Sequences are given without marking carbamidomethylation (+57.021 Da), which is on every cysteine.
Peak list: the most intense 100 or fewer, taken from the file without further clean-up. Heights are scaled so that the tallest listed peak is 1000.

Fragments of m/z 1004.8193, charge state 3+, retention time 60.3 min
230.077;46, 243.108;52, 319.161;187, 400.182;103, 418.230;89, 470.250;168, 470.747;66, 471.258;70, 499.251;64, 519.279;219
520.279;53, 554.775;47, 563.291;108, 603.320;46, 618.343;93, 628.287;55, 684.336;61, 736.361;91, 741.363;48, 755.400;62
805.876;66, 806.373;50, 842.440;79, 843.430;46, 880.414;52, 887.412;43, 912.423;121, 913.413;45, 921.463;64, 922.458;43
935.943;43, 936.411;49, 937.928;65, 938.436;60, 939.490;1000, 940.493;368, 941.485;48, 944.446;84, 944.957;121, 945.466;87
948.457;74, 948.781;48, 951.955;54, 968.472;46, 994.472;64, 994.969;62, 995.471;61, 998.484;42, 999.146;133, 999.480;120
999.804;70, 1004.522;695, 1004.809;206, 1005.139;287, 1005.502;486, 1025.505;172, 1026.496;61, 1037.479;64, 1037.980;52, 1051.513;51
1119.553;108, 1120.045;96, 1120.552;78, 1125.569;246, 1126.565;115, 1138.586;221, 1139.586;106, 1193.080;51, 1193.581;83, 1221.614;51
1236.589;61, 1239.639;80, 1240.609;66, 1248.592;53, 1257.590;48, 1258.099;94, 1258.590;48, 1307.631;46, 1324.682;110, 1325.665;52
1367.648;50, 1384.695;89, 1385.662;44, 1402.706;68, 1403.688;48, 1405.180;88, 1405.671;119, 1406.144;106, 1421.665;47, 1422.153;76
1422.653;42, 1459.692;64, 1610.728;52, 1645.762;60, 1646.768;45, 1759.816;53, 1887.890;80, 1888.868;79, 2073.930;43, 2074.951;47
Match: GINDVEFHLITYGGENQWPSHVTVN(deam)GK, 95%
Calculated monoisotopic mass: 3011.4413 Da
Precursor error: -1.8 ppm
Backbone bonds with an ion: 22 of 26
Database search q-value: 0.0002
Protein: Apolipophorin (PSYICH_LOCUS3168, A0A9P0CET2)
Protein positions: 3102-3128
Organism: Psylliodes chrysocephalus
Measured neutral mass: 3011.436 Da
Fragment annotation: 230.077: int ND; 243.108: int NQ; 319.161: y3+; 400.182: b4+; 418.230: y4+; 470.250: y9++; 470.747: y9++ 13C; 471.258: a5+; 499.251: b5+; 519.279: y5+; 520.279: y5+ 13C; 554.775: y10-NH3++; 563.291: y10++; 618.343: y6+; 628.287: b6+; 684.336: y12++; 755.400: y7+; 805.876: y15++; 806.373: y15++ 13C; 842.440: y8+; 880.414: b16++; 887.412: y16++; 912.423: b8+; 921.463: y9-H2O+; 922.458: y9-H2O+ 13C; 935.943: b17-NH3++; 937.928: y17++; 938.436: y17++ 13C; 939.490: y9+; 940.493: y9+ 13C; 944.446: b17++; 994.472: y18++; 994.969: y18++ 13C; 995.471: y18++ 13C2; 999.146: parent-NH3+++; 999.480: parent-NH3+++ 13C; 1025.505: b9+; 1037.479: b18++; 1037.980: b18++ 13C; 1119.553: y20++; 1125.569: y10+; 1126.565: y10+ 13C; 1138.586: b10+; 1139.586: b10+ 13C; 1193.080: y21++; 1193.581: y21++ 13C; 1221.614: b11-H2O+; 1236.589: y11-NH3+; 1239.639: b11+; 1257.590: y22++; 1258.099: y22++ 13C; 1367.648: y12+; 1384.695: b12-H2O+; 1385.662: b12-NH3+; 1402.706: b12+; 1405.180: b25++; 1405.671: b25++ 13C; 1421.665: y25++; 1459.692: b13+; 1610.728: y15+; 1645.762: b15+; 1646.768: b15+ 13C; 1759.816: b16+; 1887.890: b17+; 2073.930: b18+; 2074.951: b18+ 13C

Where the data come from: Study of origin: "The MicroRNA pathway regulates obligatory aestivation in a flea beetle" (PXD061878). Source species: Psylliodes chrysocephalus. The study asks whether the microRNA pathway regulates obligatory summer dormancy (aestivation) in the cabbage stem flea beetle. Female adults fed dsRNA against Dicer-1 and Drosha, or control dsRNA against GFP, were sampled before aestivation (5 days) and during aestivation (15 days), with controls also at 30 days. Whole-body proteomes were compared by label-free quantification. Experimental condition: material: whole body, adult females (pool of 4). Digestion was done with trypsin. Instrument: Q Exactive, HCD.